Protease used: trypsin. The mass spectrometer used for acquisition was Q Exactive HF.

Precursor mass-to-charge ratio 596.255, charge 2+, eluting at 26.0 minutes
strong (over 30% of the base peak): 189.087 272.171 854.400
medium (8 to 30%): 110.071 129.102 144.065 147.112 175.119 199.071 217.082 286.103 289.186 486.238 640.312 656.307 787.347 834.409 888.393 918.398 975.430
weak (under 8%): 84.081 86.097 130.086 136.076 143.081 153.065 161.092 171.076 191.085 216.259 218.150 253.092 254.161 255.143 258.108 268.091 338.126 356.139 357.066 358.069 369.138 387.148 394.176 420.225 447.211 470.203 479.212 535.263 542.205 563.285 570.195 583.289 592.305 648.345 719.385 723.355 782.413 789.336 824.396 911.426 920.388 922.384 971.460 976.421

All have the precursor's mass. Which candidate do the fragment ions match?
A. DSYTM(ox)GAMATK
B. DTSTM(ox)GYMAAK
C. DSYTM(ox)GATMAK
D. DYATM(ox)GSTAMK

B
Matched b and y fragment ions: 1 for A, 11 for B, 2 for C and 1 for D.

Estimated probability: 0.99
Marked peaks: imm. K-17 at 84.081, y1-18 at 129.102, y1-17 at 130.086, imm. Y at 136.076, y1 at 147.112, a2 at 189.087, b2-18 at 199.071, b2 at 217.082, y2 at 218.150, b3-18 at 286.103, y3 at 289.186, b4-18 at 387.148, y7(2+) at 394.176, y4 at 420.225, y9-18(2+) at 479.212, y5 at 583.289, y6 at 640.312, y7 at 787.347, y8-64 at 824.396, y8 at 888.393, y9-64 at 911.426, y9 at 975.430